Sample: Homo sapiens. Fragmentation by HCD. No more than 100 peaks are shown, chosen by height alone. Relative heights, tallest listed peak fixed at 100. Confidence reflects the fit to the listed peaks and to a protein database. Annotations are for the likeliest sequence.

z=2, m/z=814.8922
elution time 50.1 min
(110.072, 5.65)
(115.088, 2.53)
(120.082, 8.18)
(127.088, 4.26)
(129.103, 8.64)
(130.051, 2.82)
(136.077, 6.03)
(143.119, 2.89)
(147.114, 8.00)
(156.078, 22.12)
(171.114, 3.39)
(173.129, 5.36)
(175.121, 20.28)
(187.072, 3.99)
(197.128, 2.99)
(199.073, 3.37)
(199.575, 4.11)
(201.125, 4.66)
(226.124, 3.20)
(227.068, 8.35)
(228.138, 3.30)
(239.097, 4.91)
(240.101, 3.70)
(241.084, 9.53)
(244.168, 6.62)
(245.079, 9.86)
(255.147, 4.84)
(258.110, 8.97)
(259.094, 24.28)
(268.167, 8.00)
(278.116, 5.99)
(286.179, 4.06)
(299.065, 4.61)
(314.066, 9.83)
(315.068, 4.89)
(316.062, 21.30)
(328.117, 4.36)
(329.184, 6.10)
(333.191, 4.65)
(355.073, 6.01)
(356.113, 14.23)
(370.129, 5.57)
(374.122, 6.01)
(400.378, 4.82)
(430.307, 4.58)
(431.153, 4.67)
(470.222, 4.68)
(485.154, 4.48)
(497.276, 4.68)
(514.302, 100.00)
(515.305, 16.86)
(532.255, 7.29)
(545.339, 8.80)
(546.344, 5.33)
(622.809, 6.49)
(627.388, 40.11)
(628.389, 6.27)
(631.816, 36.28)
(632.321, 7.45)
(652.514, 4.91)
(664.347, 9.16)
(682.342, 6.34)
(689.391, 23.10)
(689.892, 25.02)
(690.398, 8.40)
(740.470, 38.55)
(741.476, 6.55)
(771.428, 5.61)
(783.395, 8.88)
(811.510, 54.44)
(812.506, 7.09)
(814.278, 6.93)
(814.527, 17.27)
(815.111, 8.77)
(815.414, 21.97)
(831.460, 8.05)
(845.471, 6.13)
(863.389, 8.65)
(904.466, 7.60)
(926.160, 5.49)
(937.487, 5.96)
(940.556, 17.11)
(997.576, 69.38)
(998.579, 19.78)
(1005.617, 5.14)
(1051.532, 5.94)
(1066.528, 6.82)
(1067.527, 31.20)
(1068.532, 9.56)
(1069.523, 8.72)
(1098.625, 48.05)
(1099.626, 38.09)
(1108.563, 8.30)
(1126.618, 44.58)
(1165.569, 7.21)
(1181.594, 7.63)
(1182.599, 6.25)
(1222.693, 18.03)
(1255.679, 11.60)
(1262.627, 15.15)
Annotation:
175.121	y1 +R
514.302	y4 +PIE
627.388	y5 +L
740.470	y6 +L
811.510	y7 +A
940.556	y8 +E
997.576	y9 +G
1126.618	y10 +E
245.079	b2 +ED
374.122	b3 +E
497.276	y4-NH3
227.068	b2-H2O
356.113	b3-H2O
485.154	b4-H2O
187.072	EG internal
240.101	GEA-H2O internal
241.084	EE-H2O internal
258.110	GEA internal
259.094	EE internal
515.305	y4 iso1
628.389	y5 iso1
741.476	y6 iso1
812.506	y7 iso1
998.579	y9 iso1
Peptide call: EDEEEGEALLPIER
Assignment confidence: 0.99
Modified residues: none
Theoretical neutral mass: 1627.7577 Da
Matched intensity: 43%
Bond coverage: 10 of 13
Order not fixed by the main ion series: E1-D2, P11-E13